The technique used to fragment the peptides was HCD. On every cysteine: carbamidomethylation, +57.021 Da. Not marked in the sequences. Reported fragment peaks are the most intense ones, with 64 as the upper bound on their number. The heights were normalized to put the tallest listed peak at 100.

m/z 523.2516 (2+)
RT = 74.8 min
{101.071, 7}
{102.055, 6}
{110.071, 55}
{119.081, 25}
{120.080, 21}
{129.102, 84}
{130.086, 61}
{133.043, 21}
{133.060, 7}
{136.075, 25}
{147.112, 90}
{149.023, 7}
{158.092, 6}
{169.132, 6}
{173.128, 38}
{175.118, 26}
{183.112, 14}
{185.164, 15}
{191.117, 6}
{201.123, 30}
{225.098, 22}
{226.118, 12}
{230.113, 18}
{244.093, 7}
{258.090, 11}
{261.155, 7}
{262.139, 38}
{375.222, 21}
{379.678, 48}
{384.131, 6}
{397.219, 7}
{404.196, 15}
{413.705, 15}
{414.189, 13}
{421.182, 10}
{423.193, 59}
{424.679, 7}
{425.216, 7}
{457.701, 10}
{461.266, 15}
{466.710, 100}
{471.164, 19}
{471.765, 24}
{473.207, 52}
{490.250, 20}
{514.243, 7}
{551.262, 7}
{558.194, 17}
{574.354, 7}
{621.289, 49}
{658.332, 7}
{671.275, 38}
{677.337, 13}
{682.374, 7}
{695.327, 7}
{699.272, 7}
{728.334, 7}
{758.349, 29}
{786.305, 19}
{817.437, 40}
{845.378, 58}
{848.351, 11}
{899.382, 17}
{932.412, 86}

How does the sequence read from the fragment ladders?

The precursor ion at m/z 523.2516 carries charge 2+, so its neutral mass is 1044.489 Da.

The y ions, taken from the C-terminus, build up from water plus a proton (19.018):
y1 147.112: +128.094 = K
y2 262.139: +115.027 = D
y3 375.222: +113.083 = L/I
y4 490.250: +115.028 = D
y5 621.289: +131.039 = M
y6 758.349: +137.060 = H
y7 845.378: +87.029 = S
y8 932.412: +87.034 = S
Gap between the last y ion and the whole peptide (MH+): 113.08 = L/I

b ions read from the N-terminal end; the starting point is a proton (1.007):
b2 201.123: +200.116 = a gap consistent with L/I + S, or T + V
b4 425.216: +224.093 = a gap consistent with H + S
b6 671.275: +246.059 = a gap consistent with D + M
b8 899.382: +228.107 = a gap consistent with D + L/I, or E + V, or M + P
The gap from the last b ion to the whole peptide (MH+, less water) is 128.10, which corresponds to K

For the matched peptide, ISSHMDIDK, the calculated mass is 1044.491 Da. Telling L from I takes more than these masses.

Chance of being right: 99%
Assignments:
466.71 y8++
147.11 y1
932.41 y8
129.10 y1-H2O
130.09 y1-NH3
423.19 y7++
845.38 y7
110.07 immonium H
621.29 y5
379.68 y6++
173.13 a2
671.28 b6
262.14 y2
201.12 b2
758.35 y6
225.10 int. SH
375.22 y3
490.25 y4
471.16 int. SHMD
899.38 b8
183.11 b2-H2O
414.19 y7-H2O++
457.70 y8-H2O++
397.22 a4
425.22 b4
514.24 p-H2O++
384.13 int. HMD